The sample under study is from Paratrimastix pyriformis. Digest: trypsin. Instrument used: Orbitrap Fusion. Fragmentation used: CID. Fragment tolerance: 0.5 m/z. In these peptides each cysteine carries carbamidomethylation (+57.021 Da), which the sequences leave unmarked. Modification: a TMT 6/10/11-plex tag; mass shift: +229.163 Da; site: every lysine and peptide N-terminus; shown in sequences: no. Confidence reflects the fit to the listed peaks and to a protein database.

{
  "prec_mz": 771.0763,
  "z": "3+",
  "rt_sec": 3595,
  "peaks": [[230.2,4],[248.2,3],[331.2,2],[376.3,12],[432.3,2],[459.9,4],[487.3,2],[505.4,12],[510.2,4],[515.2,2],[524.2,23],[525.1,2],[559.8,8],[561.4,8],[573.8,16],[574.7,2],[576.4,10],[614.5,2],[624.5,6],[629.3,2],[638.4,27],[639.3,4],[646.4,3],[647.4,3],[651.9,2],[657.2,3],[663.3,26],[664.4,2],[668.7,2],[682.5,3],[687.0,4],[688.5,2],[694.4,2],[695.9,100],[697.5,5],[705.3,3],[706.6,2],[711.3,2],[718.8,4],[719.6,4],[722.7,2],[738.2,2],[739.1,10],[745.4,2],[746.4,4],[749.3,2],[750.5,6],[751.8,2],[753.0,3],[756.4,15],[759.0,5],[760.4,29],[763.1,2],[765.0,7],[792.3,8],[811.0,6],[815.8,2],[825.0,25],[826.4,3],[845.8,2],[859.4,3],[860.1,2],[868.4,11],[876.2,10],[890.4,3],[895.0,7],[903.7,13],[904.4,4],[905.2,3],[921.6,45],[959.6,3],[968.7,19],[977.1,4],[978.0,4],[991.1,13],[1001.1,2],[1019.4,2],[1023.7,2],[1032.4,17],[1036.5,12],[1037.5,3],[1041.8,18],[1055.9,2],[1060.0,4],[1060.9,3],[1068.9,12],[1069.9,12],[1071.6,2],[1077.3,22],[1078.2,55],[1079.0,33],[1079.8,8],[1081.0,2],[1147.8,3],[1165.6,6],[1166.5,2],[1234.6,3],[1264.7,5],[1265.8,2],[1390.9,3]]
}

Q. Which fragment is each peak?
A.
- 376.3: y1 +K
- 505.4: y2 +E
- 576.4: y3 +A
- 663.3: y4 +S
- 792.3: y5 +E
- 921.6: y6 +E
- 1036.5: y7 +D
- 1165.6: y8 +E
- 1264.7: y9 +V
- 697.5: y10++ +E
- 876.2: y11++ +K
- 991.1: y13++ +TE
- 432.3: b2 +TT
- 561.4: b3 +E
- 459.9: b4++ +K
- 524.2: b5++ +E
- 573.8: b6++ +V
- 638.4: b7++ +E
- 1390.9: b8 +D
- 695.9: b8++
- 760.4: b9++ +E
- 825.0: b10++ +E
- 868.4: b11++ +S
- 968.7: b13++ +AE
- 646.4: y4-NH3
- 664.4: y4 13C
- 1037.5: y7 13C
- 1166.5: y8 13C
- 1265.8: y9 13C

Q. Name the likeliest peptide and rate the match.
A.
  TTEKEVEDEESAEK | 0.99

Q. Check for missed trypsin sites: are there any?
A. 1 in total, after K4.

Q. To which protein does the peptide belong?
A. Heat shock cognate protein 80 (PAPYR_10230, A0ABQ8UAM0), residues 216 to 229 (not unique: other genes encoding it, 1).

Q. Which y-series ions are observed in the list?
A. y1, y2, y3, y4, y5, y6, y7, y8, y9, y10, y11 and y13.

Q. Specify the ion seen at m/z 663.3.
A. Ion y4 is the peak at m/z 663.3: the last 4 residues (SAEK), charge 1+.